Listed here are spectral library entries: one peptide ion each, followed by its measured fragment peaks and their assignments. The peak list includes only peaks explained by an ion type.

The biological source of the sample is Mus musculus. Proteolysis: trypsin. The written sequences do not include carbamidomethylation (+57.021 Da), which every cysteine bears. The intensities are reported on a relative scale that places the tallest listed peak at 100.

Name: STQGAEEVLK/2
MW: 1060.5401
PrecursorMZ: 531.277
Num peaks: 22
101.071 50 imm. Q
102.055 10 imm. E
129.102 68 y1-H2O
130.086 22 y1-NH3
147.113 59 y1
161.092 28 a2
171.076 40 b2-H2O
189.086 21 b2
260.197 32 y2
299.135 9 b3-H2O
359.263 15 y3
387.152 9 GAEE internal
428.231 52 y8-H2O^2+
428.726 8 y8-NH3^2+
488.309 14 y4
522.265 12 p-H2O^2+
617.348 15 y5
688.387 15 y6
745.407 100 y7
855.452 7 y8-H2O
856.437 37 y8-NH3
873.463 23 y8
Match confidence: 99%

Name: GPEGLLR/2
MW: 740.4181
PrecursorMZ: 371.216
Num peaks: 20
102.055 9 imm. E
112.087 3 imm. R-NH3
127.087 93 a2
155.081 55 b2
158.092 6 y1-NH3
175.119 53 y1
256.129 5 a3
271.176 8 y2-NH3
284.124 6 b3
288.203 13 y2
294.181 5 y5^2+
333.700 7 y6-H2O^2+
342.705 34 y6^2+
362.212 4 p-H2O^2+
362.700 4 p-NH3^2+
401.287 7 y3
441.281 3 y4-NH3
458.308 86 y4
569.341 36 y5-H2O
587.350 100 y5
Match confidence: 99%

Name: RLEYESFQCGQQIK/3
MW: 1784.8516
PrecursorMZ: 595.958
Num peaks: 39
101.071 15 imm. Q
102.055 11 imm. E
120.081 100 imm. F
129.102 30 y1-H2O
130.086 13 y1-NH3
133.043 8 imm. C(cam)
136.076 35 imm. Y
147.113 19 y1
186.087 6 GQ internal
214.154 3 QI-CO internal
242.148 4 QI internal
260.197 6 y2
276.134 6 FQ internal
314.144 6 GQQ internal
346.118 7 QCG internal
367.186 4 y6^2+
371.231 5 y3-NH3
388.255 4 y3
399.235 15 b3
474.178 8 QCGQ internal
516.322 3 y4
556.309 5 y5-NH3
562.297 15 b4
573.336 20 y5
607.272 3 b9^2+
691.342 31 b5
716.336 6 y6-NH3
733.364 40 y6
750.374 8 a6
760.362 36 b6-H2O
778.370 46 b6
844.399 21 y7-NH3
861.435 10 y7
897.445 18 a7
907.428 4 b7-H2O
925.434 15 b7
1025.510 5 a8
1053.504 10 b8
1095.513 3 y9
Match confidence: 99%

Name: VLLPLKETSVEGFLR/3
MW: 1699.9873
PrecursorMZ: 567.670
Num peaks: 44
102.055 10 imm. E
120.081 28 imm. F
158.092 4 y1-NH3
175.119 28 y1
177.102 3 GF-CO internal
183.149 34 LP-CO internal
185.165 94 a2
199.180 16 LL-CO internal
201.122 7 VE-CO internal
205.096 3 GF internal
211.144 26 LP internal
213.160 100 b2
227.174 6 LL internal
229.117 4 VE internal
240.133 7 KE-H2O internal
242.185 8 LK internal
258.144 3 KE internal
271.176 3 y2-NH3
288.202 7 y2
324.229 3 b6-NH3^2+
326.243 5 b3
339.238 11 PLK internal
435.271 4 y3
459.256 4 y12^3+
468.285 10 PLKE internal
492.293 44 y4
569.327 4 PLKET internal
574.805 5 y10-NH3^2+
583.314 32 y10^2+
603.326 5 y5-H2O
621.336 42 y5
639.856 7 y11^2+
656.363 3 PLKETS internal
688.381 49 y12^2+
720.404 14 y6
735.919 5 y13-H2O^2+
744.921 23 y13^2+
807.436 21 y7
908.481 32 y8
963.593 3 b9-H2O
1019.511 8 y9-H2O
1037.526 43 y9
1165.625 22 y10
1278.706 6 y11
Match confidence: 99%

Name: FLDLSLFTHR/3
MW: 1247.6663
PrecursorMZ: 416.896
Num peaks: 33
110.072 2 imm. H
120.081 100 imm. F
158.092 1 y1-NH3
173.128 8 LS-CO internal
175.119 11 y1
183.113 3 LS-H2O internal
201.123 37 LS internal
229.118 13 LD internal
233.165 24 a2
239.114 1 TH internal
261.159 4 b2
280.650 3 y4^2+
295.151 2 y2-NH3
298.139 7 DLS-H2O internal
312.178 6 y2
316.150 6 DLS internal
337.191 2 y5^2+
342.202 1 LDL internal
376.186 4 b3
380.708 3 y6^2+
411.223 3 p-NH3^3+
413.225 17 y3
437.249 2 y7^2+
494.766 1 y8^2+
542.285 2 y4-H2O
543.268 2 y4-NH3
560.294 26 y4
673.378 12 y5
742.395 2 y6-H2O
743.389 2 y6-NH3
760.409 26 y6
873.491 3 y7
988.517 3 y8
Match confidence: 99%